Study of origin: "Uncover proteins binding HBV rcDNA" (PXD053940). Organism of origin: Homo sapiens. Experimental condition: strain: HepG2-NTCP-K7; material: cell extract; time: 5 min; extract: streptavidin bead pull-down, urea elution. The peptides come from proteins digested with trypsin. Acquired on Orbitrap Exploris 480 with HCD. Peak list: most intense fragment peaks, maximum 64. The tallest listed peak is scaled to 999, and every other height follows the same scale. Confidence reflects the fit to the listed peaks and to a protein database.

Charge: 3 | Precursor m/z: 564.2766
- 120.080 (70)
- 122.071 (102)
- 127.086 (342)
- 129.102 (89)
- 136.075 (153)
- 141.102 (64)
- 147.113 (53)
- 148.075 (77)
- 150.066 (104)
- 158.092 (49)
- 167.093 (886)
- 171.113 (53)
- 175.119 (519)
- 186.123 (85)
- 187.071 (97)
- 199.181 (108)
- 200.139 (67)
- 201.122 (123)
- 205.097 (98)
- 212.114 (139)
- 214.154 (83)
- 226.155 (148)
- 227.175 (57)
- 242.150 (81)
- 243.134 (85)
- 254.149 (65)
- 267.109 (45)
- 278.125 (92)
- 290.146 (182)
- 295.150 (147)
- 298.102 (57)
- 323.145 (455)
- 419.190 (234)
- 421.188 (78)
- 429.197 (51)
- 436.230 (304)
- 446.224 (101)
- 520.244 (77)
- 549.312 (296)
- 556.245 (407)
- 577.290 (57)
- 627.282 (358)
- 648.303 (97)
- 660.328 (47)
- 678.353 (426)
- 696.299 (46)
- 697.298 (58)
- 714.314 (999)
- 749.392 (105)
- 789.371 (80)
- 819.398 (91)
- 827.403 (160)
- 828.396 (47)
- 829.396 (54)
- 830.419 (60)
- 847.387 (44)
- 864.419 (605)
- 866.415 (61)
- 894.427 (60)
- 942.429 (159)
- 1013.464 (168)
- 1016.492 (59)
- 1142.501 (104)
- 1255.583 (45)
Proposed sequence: [Carbamidomethyl]-HQLLEADISAHEDR
How sure: low
Lower-ranked matches: H[Carbamidomethyl]QLLEADISAHEDR (very low)
The site of the modification is ambiguous.
Peak labels under the best match: 158.092 y1-NH3 | 167.093 a1 | 175.119 y1 | 187.071 internal AD | 199.181 internal LL-CO | 201.122 internal IS | 214.154 internal QL-CO | 227.175 internal LL | 242.150 internal QL | 243.134 internal LE | 267.109 internal HE | 290.146 y2 | 295.150 a2 | 323.145 b2 | 419.190 y3 | 429.197 internal LEAD | 436.230 b3 | 549.312 b4 | 556.245 y4 | 627.282 y5 | 678.353 b5 | 696.299 y6-H2O | 714.314 y6 | 749.392 b6 | 827.403 y7 | 847.387 b7-NH3 | 864.419 b7 | 942.429 y8 | 1013.464 y9 | 1142.501 y10 | 1255.583 y11